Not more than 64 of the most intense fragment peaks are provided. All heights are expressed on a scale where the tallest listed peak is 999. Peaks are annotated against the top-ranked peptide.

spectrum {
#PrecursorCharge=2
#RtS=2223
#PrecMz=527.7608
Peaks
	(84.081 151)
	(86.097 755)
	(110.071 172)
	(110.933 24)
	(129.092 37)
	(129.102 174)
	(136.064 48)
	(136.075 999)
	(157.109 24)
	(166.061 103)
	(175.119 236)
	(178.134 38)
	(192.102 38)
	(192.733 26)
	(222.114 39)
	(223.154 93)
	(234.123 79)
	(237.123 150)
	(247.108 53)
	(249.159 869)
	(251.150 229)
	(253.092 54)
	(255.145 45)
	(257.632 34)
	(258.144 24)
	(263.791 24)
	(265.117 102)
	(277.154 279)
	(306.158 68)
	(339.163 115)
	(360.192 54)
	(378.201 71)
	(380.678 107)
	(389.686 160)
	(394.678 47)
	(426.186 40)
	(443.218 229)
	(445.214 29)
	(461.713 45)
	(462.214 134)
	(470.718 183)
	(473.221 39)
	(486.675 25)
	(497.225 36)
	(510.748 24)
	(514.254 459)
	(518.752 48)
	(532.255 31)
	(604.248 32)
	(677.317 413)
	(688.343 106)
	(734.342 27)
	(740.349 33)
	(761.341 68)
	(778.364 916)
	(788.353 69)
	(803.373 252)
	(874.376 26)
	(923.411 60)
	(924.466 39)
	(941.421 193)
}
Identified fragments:
- 175.119: y1 +R
- 306.158: y2 +M
- 443.218: y3 +H
- 514.254: y4 +A
- 257.632: y4²⁺
- 677.317: y5 +Y
- 339.163: y5²⁺
- 778.364: y6 +T
- 389.686: y6²⁺
- 941.421: y7 +Y
- 277.154: b2 +LY
- 378.201: b3 +T
- 157.109: y1-H2O
- 426.186: y3-NH3
- 497.225: y4-NH3
- 761.341: y6-NH3
- 380.678: y6-H2O²⁺
- 923.411: y7-H2O
- 462.214: y7-H2O²⁺
- 360.192: b3-H2O
- 249.159: a2
- 518.752: precursor-H2O²⁺
- 237.123: int YT-CO
- 247.108: int YT-H2O
- 265.117: int YT
- 86.097: imm(L/I)
- 110.071: imm(H)
- 136.075: imm(Y)
First choice: LYTYAHMR (0.99)
Formula: C48H71N13O12S; Error: +0.4 ppm; Intensity explained: 75%; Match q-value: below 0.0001; Source protein: Oligopeptidase F (BATR1942_03410, A0ABM5LV82); Position in protein: 140-147; Species: Bacillus atrophaeus; Neutral mass: 1053.507 Da; Residues whose order the peaks leave open: none

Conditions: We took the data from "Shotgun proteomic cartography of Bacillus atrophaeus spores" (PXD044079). Organism: Bacillus atrophaeus ATCC 9372. The sample: strain: ATCC 9372; material: spores; extract: SDS-PAGE single band, trypsin digest. The digesting enzyme was trypsin. Acquired on Q Exactive HF.